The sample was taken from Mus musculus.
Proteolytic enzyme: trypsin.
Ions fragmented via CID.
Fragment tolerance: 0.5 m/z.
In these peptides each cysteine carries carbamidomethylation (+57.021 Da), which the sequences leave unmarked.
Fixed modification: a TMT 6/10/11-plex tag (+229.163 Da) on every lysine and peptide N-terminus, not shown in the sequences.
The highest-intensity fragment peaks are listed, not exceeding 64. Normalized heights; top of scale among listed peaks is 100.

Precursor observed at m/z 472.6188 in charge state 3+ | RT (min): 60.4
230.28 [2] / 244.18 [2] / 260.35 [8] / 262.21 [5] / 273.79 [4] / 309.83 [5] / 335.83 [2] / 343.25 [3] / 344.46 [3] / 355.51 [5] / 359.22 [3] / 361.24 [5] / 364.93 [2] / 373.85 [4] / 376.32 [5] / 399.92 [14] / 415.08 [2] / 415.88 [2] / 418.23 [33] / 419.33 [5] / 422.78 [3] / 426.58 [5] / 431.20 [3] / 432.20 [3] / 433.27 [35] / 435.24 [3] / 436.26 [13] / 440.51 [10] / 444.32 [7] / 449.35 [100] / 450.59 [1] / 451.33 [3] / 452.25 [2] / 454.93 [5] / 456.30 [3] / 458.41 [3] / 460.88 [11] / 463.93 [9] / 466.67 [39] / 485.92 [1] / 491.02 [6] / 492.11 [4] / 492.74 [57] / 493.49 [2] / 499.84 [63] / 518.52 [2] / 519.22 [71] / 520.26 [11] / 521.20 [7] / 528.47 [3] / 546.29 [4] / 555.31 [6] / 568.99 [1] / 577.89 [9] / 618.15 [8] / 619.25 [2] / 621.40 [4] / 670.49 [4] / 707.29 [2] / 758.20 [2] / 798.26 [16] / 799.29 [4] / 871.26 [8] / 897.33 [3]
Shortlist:
1. ILVDQVTGVSR (0.99)
PTMs: only the fixed ones; Molecular formula: C59[13C]4H111N16[15N]O19; Matched intensity: 63%; Cleavages seen: 8 of 10; Source protein: ELAV-like protein 4 (Elavl4, Q61701); Location: 168-178; Observed mass: 1414.835 Da; Residues the ladder does not order: I1-L2, S10-R11
Peak identities: 262.21 y(2), 309.83 y(6)(2+), 361.24 y(3), 373.85 y(7)(2+), 399.92 b(5)(2+), 418.23 y(4), 419.33 y(4) isotope, 431.20 y(8)(2+), 440.51 b(6)-18(2+), 449.35 b(6)(2+), 456.30 b(2), 466.67 parent-18(3+), 499.84 b(7)(2+), 519.22 y(5), 520.26 y(5) isotope, 555.31 b(3), 577.89 b(9)(2+), 618.15 y(6), 619.25 y(6) isotope, 670.49 b(4), 798.26 b(5), 799.29 b(5) isotope